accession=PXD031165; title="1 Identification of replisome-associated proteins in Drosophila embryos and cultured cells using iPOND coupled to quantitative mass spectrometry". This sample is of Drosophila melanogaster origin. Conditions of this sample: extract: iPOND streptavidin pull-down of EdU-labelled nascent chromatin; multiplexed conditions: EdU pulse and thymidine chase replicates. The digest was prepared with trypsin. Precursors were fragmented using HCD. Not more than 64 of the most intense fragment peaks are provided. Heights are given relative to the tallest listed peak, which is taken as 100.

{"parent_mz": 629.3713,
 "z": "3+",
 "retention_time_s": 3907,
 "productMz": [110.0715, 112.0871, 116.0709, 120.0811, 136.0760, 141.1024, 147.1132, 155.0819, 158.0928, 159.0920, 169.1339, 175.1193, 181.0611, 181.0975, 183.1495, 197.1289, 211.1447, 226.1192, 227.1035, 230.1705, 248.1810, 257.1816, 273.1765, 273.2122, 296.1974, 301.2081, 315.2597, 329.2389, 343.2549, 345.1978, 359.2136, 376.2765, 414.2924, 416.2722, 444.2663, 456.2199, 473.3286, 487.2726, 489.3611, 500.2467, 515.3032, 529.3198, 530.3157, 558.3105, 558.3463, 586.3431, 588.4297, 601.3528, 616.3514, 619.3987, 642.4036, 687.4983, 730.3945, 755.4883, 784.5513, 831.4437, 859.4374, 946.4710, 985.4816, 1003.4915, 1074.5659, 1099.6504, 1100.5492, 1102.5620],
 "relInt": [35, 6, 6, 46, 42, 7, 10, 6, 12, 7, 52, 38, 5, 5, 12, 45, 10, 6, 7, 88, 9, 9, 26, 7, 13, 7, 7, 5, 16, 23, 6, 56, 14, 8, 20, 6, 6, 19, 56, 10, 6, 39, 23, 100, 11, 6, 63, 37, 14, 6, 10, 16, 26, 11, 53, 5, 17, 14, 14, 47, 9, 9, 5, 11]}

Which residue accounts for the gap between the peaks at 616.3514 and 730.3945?
A difference of 114.0431 is observed; it matches asparagine (N), residue mass 114.0429.

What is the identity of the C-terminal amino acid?
Lysine (K).

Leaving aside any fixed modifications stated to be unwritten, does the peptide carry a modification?
Yes, it bears a TMT 6/10/11-plex tag on the N-terminus and a TMT 6/10/11-plex tag on K14.

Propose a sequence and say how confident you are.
{"[TMT6plex]-IADSNESGVPVVIK[TMT6plex]": "99%"}

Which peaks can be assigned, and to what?
230.1705: tag ion, 296.1974: int. VPV, 315.2597: a1, 343.2549: b1, 376.2765: y1, 414.2924: b2, 489.3611: y2, 529.3198: b3, 588.4297: y3, 616.3514: b4, 687.4983: y4, 730.3945: b5, 784.5513: y5, 831.4437: a6, 859.4374: b6, 946.4710: b7, 985.4816: b8-H2O, 1003.4915: b8, 1074.5659: a9, 1102.5620: b9

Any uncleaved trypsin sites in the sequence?
It has none.